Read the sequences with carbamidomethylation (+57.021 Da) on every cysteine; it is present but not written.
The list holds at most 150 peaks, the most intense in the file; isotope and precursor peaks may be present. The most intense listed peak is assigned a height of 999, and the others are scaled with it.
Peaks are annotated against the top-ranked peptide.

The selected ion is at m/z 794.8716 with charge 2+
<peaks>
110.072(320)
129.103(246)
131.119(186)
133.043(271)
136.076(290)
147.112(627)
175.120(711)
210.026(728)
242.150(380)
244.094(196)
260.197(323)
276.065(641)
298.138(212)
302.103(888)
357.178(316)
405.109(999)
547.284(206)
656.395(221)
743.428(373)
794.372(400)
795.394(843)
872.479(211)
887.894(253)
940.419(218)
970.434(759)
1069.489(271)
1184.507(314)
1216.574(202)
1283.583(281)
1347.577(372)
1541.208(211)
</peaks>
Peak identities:
970.43	y8
175.12	y1
242.15	b2
1347.58	y11
357.18	b3
136.08	immonium Y
1069.49	y9
547.28	y5
Peptide call: LQDYVEFM[Oxidation]GSEVR
Reliability: 99%
Elemental formula: C69H105N17O24S
Theoretical neutral mass: 1587.7239 Da
Share of listed intensity explained: 27%
Backbone bonds with an ion: 6 of 12
Residues the ladder does not order: L1-Q2, E6-M8, G9-V12

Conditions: Species: Arabidopsis thaliana. Conditions of this sample: strain: Columbia-0; genotype: wild type. Digested with trypsin. For these measurements the instrument was Q Exactive HF and fragmentation was done by HCD.